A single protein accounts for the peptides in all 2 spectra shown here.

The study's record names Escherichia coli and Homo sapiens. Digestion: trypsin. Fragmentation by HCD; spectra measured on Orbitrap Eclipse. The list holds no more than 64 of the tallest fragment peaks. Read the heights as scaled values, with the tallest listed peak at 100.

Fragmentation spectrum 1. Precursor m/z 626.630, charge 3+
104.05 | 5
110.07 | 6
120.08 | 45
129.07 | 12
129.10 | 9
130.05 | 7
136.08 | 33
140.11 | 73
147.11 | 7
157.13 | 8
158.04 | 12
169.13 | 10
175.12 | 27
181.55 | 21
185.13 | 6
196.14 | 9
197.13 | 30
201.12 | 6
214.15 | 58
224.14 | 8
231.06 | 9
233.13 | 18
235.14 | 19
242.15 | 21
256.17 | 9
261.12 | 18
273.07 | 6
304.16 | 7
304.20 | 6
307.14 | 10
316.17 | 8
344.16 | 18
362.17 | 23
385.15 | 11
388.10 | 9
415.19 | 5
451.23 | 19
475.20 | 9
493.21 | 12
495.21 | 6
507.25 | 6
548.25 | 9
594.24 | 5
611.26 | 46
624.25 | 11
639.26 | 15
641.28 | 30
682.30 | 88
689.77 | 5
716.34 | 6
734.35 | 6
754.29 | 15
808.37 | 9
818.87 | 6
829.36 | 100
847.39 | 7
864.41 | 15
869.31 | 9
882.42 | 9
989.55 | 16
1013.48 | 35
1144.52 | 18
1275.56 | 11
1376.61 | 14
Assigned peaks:
* 175.12 = y1+ +R
* 304.16 = y2+ +E
* 451.23 = y3+ +F
* 611.26 = y4+ +C[Carbamidomethyl]
* 682.30 = y5+ +A
* 829.36 = y6+ +F
* 415.19 = y6++
* 1013.48 = y7+ +K[Propionyl]
* 507.25 = y7++
* 1144.52 = y8+ +M
* 1275.56 = y9+ +M
* 1376.61 = y10+ +T
* 818.87 = y12++ +PY
* 242.15 = b2+ +QI
* 734.35 = b6+
* 594.24 = y4-NH3+
* 224.14 = b2-H2O+
* 716.34 = b6-H2O+
* 847.39 = b7-H2O+
* 214.15 = a2+
* 233.13 = int. PY-CO
* 261.12 = int. PY
* 316.17 = int. MK[Propionyl]
* 344.16 = int. PYT-H2O
* 362.17 = int. PYT
* 493.21 = int. PYTM
* 548.25 = int. TMMK[Propionyl]
* 624.25 = int. PYTMM
* 808.37 = int. PYTMMK[Propionyl]
* 104.05 = imm. M
* 120.08 = imm. F
* 136.08 = imm. Y
Best match: QIPYTMMK[Propionyl]FAC[Carbamidomethyl]FER (good)

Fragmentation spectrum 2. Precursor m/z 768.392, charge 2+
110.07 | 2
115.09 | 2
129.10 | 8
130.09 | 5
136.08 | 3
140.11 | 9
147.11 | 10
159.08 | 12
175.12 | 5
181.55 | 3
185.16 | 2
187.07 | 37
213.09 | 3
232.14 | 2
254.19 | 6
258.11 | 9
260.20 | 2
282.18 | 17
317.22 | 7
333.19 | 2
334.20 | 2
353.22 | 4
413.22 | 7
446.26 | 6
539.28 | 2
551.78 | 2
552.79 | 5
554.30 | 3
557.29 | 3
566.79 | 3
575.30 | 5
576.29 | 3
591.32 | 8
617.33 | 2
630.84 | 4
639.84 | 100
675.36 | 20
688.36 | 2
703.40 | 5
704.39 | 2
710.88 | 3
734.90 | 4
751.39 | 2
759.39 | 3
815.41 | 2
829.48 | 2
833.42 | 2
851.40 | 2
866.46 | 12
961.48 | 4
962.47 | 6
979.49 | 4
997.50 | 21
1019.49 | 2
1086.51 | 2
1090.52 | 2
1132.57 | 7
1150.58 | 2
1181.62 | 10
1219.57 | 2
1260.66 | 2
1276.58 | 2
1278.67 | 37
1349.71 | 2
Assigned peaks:
* 147.11 = y1+ +K
* 260.20 = y2+ +L
* 317.22 = y3+ +G
* 446.26 = y4+ +E
* 575.30 = y5+ +E
* 703.40 = y6+ +K
* 866.46 = y7+ +Y
* 997.50 = y8+ +M
* 1181.62 = y9+ +K[Propionyl]
* 591.32 = y9++
* 1278.67 = y10+ +P
* 639.84 = y10++
* 1349.71 = y11+ +A
* 675.36 = y11++
* 710.88 = y12++ +A
* 187.07 = b2+ +DA
* 258.11 = b3+ +A
* 539.28 = b5+ +PK[Propionyl]
* 961.48 = b8+ +MYK
* 1090.52 = b9+ +E
* 1219.57 = b10+ +E
* 1276.58 = b11+ +G
* 129.10 = y1-H2O+
* 130.09 = y1-NH3+
* 557.29 = y5-H2O+
* 979.49 = y8-H2O+
* 1260.66 = y10-H2O+
* 630.84 = y10-H2O++
* 159.08 = a2+
* 759.39 = precursor-H2O++
* 254.19 = int. PK[Propionyl]-CO
* 282.18 = int. PK[Propionyl]
* 353.22 = int. APK[Propionyl]
* 413.22 = int. PK[Propionyl]M
* 576.29 = int. PK[Propionyl]MY
* 833.42 = int. PK[Propionyl]MYKE
* 136.08 = imm. Y
Best match: DAAPK[Propionyl]MYKEEGLK (good)

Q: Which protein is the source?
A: Solute carrier family 25 member 3 (SLC25A3, Q00325, Homo sapiens).

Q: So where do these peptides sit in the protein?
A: DAAPKMYKEEGLK (202-214), QIPYTMMKFACFER (227-240).

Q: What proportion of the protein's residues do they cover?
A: The peptides cover 27 of the 362 residues, i.e. 7%.